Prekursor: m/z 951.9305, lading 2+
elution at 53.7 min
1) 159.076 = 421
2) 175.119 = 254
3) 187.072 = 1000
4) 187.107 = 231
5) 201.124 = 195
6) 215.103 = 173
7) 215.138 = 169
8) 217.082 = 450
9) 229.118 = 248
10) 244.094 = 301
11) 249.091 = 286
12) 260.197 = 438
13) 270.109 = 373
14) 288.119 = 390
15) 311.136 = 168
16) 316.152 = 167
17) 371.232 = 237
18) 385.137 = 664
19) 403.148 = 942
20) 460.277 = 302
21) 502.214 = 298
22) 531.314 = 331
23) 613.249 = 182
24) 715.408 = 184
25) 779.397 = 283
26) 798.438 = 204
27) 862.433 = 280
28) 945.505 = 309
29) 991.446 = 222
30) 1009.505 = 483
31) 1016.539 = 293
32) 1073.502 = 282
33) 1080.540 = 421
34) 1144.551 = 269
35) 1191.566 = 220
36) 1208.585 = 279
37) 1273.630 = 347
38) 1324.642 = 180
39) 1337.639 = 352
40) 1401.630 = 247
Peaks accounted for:
260.197	y2+
460.277	y4+
531.314	y5+
779.397	y7+
1401.630	y12+
187.072	b2+
288.119	b3+
403.148	b4+
502.214	b5+
371.232	y3-H2O+
1080.540	y10-CH4SO+
1337.639	y12-CH4SO+
270.109	b3-H2O+
385.137	b4-H2O+
613.249	b6-H2O+
159.076	a2+
187.107	int. N(deam)V-CO
201.124	int. VE-CO
215.103	int. N(deam)V
217.082	int. TN(deam)
229.118	int. VE
249.091	int. TM(ox)
316.152	int. TN(deam)V
Proposed peptide: N(deam)ATN(deam)VEQSFMTM(ox)AAEIK (confidence 80%) or N(deam)ATN(deam)VEQSFM(ox)TMAAEIK (confidence 15%)
The doubt is over which residue is modified.

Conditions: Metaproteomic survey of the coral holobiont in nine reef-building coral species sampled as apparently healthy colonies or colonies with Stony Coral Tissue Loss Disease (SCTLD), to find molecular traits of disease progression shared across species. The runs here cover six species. The sample: organism: Pseudodiploria clivosa; material: coral nubbin (tissue with skeleton). The sample was digested using trypsin. Instrument = Orbitrap Fusion Lumos.